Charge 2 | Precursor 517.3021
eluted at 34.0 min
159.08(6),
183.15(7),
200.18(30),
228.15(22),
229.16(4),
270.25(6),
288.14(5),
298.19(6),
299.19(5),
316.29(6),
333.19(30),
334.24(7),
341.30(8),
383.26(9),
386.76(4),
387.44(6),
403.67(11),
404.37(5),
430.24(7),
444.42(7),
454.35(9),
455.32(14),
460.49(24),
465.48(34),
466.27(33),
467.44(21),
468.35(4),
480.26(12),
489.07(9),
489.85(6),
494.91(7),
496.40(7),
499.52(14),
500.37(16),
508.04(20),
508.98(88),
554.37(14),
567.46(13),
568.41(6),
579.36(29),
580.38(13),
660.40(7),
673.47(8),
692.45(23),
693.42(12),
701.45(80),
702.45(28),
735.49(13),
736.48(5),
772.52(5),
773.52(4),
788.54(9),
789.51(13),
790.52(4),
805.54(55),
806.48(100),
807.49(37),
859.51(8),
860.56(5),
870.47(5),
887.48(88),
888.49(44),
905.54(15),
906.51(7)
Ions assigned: y2 333.19; y3 480.26; y4 579.36; y5 735.49; y6 806.48; y6^2 403.67; y7^2 460.49; b2 228.15; b3 299.19; b4 455.32; b5 554.37; b6 701.45; b7 887.48; y6-NH3 789.51; b7-NH3 870.47; a2 200.18; a6 673.47; a7 859.51; Imm-W 159.08; y4+i 580.38; b6+i 702.45; y5+i 736.48; y6-NH3+i 790.52; y6+i 807.49; b7+i 888.49
Plausible peptides:
1) NLARVFWK - 99%
Calculated mass: 1032.5869 Da
Precursor mass error: +2.7 ppm
Explained intensity: 55%
Backbone bonds with an ion: 7 of 7
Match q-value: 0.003
Specificity: one end was not made by the enzyme
Stretches of unproven order: none

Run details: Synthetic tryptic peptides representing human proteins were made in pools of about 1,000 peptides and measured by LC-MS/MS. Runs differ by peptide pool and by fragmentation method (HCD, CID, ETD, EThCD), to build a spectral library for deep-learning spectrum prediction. Recorded with CID fragmentation (instrument: Orbitrap Fusion ETD). MS2 resolution: low (0.5 m/z tolerance). Origin: chemical peptide synthesis.